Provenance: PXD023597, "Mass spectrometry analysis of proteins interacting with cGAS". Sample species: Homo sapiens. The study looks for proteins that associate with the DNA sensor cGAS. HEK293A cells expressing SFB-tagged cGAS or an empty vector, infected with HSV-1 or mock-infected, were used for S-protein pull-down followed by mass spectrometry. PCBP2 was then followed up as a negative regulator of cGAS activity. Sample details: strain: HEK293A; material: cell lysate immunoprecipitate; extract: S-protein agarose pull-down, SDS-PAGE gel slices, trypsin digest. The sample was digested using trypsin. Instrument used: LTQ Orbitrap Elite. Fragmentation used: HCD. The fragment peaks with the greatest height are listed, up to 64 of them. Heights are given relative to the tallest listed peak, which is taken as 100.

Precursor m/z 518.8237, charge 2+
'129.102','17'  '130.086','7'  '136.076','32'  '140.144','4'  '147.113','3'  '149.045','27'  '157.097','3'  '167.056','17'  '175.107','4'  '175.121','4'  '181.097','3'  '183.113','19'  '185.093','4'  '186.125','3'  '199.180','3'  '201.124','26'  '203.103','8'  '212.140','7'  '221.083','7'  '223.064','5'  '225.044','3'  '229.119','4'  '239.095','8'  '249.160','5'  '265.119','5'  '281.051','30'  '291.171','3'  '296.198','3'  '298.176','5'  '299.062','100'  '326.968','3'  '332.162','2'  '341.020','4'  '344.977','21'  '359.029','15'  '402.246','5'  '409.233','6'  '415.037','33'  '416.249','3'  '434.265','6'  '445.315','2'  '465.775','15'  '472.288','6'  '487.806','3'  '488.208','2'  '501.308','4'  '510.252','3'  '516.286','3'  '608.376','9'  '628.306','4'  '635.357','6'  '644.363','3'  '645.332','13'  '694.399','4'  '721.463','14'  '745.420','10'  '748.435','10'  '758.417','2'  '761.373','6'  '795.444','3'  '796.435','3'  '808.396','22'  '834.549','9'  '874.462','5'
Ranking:
1) TTILYK(+57.02)LK (0.70)
Observed mass: 1035.633 Da
Peaks accounted for: 129.102 -> y1-H2O, 130.086 -> y1-NH3, 136.076 -> imm Y, 147.113 -> y1, 175.107 -> a2, 185.093 -> b2-H2O, 203.103 -> b2, 298.176 -> b3-H2O, 445.315 -> y3, 608.376 -> y4, 721.463 -> y5, 834.549 -> y6